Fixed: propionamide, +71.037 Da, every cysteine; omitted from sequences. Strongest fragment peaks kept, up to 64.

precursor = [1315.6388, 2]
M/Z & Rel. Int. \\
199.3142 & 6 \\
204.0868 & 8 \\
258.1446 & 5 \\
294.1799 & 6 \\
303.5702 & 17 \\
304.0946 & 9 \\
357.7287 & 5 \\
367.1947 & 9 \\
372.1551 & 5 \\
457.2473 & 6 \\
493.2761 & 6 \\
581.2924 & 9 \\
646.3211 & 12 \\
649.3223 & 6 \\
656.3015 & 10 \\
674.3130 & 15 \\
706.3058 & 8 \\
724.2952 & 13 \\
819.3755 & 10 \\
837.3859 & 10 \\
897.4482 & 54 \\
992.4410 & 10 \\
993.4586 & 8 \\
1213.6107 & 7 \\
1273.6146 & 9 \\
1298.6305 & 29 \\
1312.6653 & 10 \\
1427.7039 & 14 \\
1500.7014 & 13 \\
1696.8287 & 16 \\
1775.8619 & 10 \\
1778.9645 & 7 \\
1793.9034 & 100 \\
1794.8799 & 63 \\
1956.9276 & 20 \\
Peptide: GMDLSGIYPPVTTPFTATAEVDYGK (90%)
Molecular formula: C119H180N26O39S
Theoretical neutral mass: 2629.2622 Da
Bonds covered: 8 of 24
Protein: 4-hydroxy-2-oxoglutarate aldolase, mitochondrial (HOGA1, Q0P5I5)
Position in protein: 32-56
Neutral mass: 2629.263 Da
Order taken from the database: G1-D3, L4-I7, P10-V11, P14-E20, V21-D22, Y23-K25
Assignments: 1793.9034 -> y17, 897.4482 -> y17^2, 1298.6305 -> y12, 1956.9276 -> y18, 1696.8287 -> y16, 674.3130 -> b7, 1500.7014 -> y14, 646.3211 -> a7, 819.3755 -> b8-H2O, 1775.8619 -> y17-H2O, 656.3015 -> b7-H2O, 837.3859 -> b8, 304.0946 -> b3, 367.1947 -> y3, 581.2924 -> y5, 1213.6107 -> b12-H2O, 294.1799 -> internal PPV, 258.1446 -> internal LSG

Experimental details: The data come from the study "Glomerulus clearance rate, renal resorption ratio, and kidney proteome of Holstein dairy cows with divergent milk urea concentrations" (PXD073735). The sample was prepared from Bos taurus. The sample: strain: German Holstein; material: kidney cortex and medulla; medium: total mixed ration, 15% crude protein. The protease used was trypsin. Instrument = Q Exactive HF.